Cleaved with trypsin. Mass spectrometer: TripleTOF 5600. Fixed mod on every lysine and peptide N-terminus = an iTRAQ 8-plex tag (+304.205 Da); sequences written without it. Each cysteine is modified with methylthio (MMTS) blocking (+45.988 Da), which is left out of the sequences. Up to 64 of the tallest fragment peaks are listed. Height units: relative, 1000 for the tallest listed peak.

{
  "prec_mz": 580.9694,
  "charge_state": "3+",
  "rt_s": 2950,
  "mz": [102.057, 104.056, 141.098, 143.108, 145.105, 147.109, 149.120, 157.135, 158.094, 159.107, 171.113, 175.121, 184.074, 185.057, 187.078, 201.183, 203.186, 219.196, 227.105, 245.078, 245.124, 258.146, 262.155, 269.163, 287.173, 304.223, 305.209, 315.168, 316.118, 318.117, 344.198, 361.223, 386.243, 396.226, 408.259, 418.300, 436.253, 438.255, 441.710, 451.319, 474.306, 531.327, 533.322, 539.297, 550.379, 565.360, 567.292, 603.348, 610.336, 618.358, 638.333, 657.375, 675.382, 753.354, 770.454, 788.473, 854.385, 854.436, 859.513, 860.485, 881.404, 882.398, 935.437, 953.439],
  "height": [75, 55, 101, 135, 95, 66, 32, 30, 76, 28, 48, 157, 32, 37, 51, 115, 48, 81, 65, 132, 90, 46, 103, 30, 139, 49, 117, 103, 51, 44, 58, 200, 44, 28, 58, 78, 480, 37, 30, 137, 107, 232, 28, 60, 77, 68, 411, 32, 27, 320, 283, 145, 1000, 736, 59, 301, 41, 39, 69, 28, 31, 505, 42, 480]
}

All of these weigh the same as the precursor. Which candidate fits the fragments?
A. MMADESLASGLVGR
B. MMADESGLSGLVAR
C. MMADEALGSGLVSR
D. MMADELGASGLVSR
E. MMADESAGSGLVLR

C, MMADEALGSGLVSR. Matching the b and y ions to the spectrum gives 7 for A, 7 for B, 15 for C, 12 for D and 7 for E.

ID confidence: 99%
Ions assigned:
  175.121 y1+
  262.155 y2+
  361.223 y3+
  474.306 y4+
  531.327 y5+
  618.358 y6+
  675.382 y7+
  788.473 y8+
  859.513 y9+
  436.253 b1+
  567.292 b2+
  638.333 b3+
  753.354 b4+
  882.398 b5+
  953.439 b6+
  158.094 y1-NH3+
  245.124 y2-NH3+
  344.198 y3-NH3+
  657.375 y7-H2O+
  770.454 y8-H2O+
  935.437 b6-H2O+
  408.259 a1+
  539.297 a2+
  610.336 a3+
  171.113 internal LG
  245.078 internal DE
  258.146 internal LGS
  315.168 internal LGSG
  316.118 internal ADE
  102.057 Imm-E